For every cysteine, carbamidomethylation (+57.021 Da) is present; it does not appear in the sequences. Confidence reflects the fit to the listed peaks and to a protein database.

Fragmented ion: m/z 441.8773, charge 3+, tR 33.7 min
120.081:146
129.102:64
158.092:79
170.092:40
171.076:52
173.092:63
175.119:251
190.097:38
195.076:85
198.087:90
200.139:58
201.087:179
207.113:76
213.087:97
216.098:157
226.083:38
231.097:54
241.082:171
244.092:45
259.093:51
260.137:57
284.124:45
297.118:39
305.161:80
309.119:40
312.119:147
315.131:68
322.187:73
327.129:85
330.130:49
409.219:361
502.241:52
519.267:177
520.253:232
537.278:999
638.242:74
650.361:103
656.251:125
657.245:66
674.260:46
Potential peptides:
- EEAENTLQSFR	0.99
Modified residues: none
Theoretical neutral mass: 1322.6103 Da
Bonds covered: 7 of 10
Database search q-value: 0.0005
Protein: Vimentin (VIM, P08670)
Protein positions: 197-207
Species: Homo sapiens
Residues whose order the peaks leave open: E4-T6
Peak annotations:
* 175.119 = y1 +R
* 322.187 = y2 +F
* 409.219 = y3 +S
* 537.278 = y4 +Q
* 650.361 = y5 +L
* 259.093 = b2 +EE
* 330.130 = b3 +A
* 674.260 = b6 +ENT
* 158.092 = y1-17
* 305.161 = y2-17
* 519.267 = y4-18
* 520.253 = y4-17
* 260.137 = y4-18^2
* 241.082 = b2-18
* 312.119 = b3-18
* 656.251 = b6-18
* 231.097 = a2
* 173.092 = internal EA-28
* 198.087 = internal NT-18
* 201.087 = internal EA
* 216.098 = internal NT
* 226.083 = internal EN-18
* 244.092 = internal EN
* 297.118 = internal AEN-18
* 315.131 = internal AEN
* 120.081 = immonium F

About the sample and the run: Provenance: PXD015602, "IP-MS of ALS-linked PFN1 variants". This one is from Homo sapiens. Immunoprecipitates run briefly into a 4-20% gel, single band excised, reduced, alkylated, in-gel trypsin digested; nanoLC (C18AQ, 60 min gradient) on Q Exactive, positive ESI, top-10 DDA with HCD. Proteolytic enzyme: trypsin. Recorded with HCD fragmentation (instrument: Q Exactive).